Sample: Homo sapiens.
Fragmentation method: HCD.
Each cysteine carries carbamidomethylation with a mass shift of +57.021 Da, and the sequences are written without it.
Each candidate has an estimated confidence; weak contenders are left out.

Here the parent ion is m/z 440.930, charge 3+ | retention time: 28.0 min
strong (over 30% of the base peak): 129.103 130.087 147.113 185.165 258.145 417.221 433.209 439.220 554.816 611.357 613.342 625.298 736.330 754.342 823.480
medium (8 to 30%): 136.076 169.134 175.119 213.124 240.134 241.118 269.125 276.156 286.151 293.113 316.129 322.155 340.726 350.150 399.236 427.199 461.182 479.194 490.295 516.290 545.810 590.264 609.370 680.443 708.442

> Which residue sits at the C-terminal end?
The residue is arginine (R).

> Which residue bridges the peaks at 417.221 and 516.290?
Gap of 99.069 observed, consistent with residue mass 99.068 for valine (V).

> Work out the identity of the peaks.
175.119 = y1 | 417.221 = y3 | 516.290 = y4 | 613.342 = y5 | 823.480 = y7 | 490.295 = y8++ | 554.816 = y9++ | 611.357 = y10++ | 708.442 = b6 | 286.151 = y2-NH3 | 545.810 = y9-H2O++ | 185.165 = a2 | 680.443 = a6 | 399.236 = LER internal

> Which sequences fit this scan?
VLERPLPVNQR (99%)

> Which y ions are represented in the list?
y1, y3, y4, y5, y7, y8, y9 and y10.